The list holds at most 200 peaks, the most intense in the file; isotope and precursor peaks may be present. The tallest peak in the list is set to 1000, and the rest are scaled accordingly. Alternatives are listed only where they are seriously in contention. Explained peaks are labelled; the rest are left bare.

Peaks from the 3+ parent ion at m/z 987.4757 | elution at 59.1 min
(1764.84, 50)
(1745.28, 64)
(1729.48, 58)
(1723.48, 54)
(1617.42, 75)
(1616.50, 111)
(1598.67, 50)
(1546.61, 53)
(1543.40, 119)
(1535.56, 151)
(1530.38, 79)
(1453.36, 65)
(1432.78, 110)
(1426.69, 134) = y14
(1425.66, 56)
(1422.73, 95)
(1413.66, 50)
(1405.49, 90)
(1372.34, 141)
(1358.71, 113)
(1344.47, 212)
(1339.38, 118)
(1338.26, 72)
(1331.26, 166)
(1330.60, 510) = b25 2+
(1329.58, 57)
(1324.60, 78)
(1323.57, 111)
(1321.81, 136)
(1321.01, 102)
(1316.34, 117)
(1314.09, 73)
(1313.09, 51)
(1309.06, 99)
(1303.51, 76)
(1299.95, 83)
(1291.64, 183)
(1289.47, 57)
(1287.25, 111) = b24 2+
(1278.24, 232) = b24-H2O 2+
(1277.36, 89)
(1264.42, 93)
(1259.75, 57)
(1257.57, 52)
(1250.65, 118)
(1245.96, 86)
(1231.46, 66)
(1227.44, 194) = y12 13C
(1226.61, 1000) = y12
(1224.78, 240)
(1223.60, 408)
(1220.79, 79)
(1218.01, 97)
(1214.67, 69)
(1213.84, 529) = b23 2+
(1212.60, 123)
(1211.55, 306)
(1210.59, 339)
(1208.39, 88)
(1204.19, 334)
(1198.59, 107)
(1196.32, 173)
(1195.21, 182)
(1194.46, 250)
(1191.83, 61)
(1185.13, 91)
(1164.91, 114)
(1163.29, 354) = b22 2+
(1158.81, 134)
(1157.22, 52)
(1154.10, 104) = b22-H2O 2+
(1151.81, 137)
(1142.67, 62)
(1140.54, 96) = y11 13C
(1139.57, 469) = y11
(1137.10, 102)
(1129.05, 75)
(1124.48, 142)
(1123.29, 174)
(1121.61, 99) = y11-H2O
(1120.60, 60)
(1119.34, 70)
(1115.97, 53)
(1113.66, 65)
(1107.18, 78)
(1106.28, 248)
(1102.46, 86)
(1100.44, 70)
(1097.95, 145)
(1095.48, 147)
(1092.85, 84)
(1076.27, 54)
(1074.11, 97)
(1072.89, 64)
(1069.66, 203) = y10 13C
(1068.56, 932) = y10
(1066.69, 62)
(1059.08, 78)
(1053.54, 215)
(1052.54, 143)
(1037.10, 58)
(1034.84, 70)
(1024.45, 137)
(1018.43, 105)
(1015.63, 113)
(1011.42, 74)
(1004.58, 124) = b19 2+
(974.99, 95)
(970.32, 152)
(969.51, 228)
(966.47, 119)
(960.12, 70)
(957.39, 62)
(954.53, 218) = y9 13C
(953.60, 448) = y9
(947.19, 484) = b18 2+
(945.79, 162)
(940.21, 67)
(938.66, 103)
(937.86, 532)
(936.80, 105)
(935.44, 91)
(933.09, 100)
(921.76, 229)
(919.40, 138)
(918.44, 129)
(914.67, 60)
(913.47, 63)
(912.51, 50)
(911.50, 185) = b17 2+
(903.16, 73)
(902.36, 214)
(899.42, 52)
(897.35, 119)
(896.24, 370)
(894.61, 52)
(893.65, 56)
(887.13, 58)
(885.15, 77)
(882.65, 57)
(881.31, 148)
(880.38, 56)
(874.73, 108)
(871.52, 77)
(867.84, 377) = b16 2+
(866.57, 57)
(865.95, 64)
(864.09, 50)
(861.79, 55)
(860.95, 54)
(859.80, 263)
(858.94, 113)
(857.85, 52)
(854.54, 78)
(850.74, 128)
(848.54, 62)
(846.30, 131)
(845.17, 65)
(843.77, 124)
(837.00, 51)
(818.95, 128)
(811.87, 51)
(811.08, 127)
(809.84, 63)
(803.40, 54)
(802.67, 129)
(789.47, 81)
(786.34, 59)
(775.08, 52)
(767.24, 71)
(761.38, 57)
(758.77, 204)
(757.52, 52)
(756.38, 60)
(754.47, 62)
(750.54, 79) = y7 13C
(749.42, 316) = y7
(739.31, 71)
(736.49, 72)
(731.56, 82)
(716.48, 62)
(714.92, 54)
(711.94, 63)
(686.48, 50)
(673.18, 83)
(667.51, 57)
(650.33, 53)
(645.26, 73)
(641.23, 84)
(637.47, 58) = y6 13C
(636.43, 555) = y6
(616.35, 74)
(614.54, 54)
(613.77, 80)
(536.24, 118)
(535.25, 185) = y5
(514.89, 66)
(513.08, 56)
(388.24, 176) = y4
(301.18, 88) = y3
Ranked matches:
1. YRLPSNVDQSALSCSLSADGM[+15.9949]LTFSGPK | 99%
Mods: oxidation on M21
Molecular formula: C126H202N34O44S2
Calculated mass: 2959.4056 Da
Precursor error: -0.1 ppm
Bonds covered: 10 of 27
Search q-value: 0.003
Order taken from the database: Y1-C14, S15-L16, G20-M21, G26-K28

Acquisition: Sample from Rattus norvegicus. Recorded for this sample: strain: Brown Norway; material: retina. Proteins were cut into peptides with trypsin. Instrument of acquisition: LTQ Orbitrap Velos. Fragment tolerance: 0.5 m/z.